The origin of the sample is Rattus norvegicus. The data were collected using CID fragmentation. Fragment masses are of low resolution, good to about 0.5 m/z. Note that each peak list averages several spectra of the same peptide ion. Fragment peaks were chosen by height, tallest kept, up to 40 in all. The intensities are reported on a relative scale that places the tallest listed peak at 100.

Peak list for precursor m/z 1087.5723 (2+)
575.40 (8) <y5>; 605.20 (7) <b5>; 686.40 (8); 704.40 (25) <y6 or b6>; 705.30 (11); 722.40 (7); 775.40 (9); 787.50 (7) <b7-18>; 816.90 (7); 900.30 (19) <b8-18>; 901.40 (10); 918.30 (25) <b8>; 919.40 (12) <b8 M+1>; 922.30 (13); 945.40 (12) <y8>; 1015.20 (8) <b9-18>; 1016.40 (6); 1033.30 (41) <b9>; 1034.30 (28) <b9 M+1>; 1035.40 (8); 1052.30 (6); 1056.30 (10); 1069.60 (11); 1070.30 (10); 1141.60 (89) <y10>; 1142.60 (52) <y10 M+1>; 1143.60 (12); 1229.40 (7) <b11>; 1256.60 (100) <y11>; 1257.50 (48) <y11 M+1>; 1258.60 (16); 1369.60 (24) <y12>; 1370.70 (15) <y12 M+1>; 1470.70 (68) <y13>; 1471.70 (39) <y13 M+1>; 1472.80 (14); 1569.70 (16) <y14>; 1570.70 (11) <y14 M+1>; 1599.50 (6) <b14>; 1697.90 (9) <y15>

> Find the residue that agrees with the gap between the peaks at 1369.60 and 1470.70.
Delta = 101.10; match: threonine (T) (residue mass 101.05).

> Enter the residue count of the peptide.
It has 19 residues.

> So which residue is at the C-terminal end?
Arginine, written R.

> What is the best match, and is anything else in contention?
M(ox)SELQVTLDPVQLESSLLR (almost certain, 99%)

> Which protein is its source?
Microtubule-actin cross-linking factor 1 (Macf1, D3ZHV2), residues 2864 to 2882.